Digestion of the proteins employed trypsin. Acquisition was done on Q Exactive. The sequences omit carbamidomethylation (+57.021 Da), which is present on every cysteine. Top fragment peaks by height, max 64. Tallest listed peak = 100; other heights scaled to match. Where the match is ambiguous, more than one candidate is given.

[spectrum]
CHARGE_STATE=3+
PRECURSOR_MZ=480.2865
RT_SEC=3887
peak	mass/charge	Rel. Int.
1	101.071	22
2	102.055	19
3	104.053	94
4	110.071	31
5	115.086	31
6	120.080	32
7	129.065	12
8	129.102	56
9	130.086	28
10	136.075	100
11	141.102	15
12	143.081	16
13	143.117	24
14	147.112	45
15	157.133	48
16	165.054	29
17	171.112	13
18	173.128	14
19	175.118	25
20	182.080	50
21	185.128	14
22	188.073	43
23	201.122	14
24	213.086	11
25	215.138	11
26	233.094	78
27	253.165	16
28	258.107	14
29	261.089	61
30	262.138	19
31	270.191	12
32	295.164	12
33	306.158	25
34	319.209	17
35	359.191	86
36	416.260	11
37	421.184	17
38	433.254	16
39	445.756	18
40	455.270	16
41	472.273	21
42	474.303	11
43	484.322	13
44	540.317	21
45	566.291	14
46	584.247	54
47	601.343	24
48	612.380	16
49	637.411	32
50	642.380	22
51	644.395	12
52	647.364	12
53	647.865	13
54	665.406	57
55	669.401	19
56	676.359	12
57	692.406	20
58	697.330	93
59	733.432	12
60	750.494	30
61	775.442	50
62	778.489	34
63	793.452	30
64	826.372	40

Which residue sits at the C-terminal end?
Lysine, written K.

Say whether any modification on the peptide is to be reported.
Modifications to report: none.

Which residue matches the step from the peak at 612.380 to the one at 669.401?
Here the gap is 57.021, a match for glycine (G) with its residue mass of 57.021.

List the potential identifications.
IRITQGQGLLPDK (prob. 0.90)

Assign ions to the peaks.
147.11 y1+
262.14 y2+
359.19 y3+
472.27 y4+
642.38 y6+
270.19 b2+
484.32 b4+
612.38 b5+
669.40 b6+
129.10 y1-H2O+
130.09 y1-NH3+
253.17 b2-NH3+
101.07 imm Q
Another precursor seems to contribute: MELYDRM (2+), giving b2+ 261.09, y2+ 306.16, y3+ 421.18, y4+ 584.25, y5+ 697.33, y6+ 826.37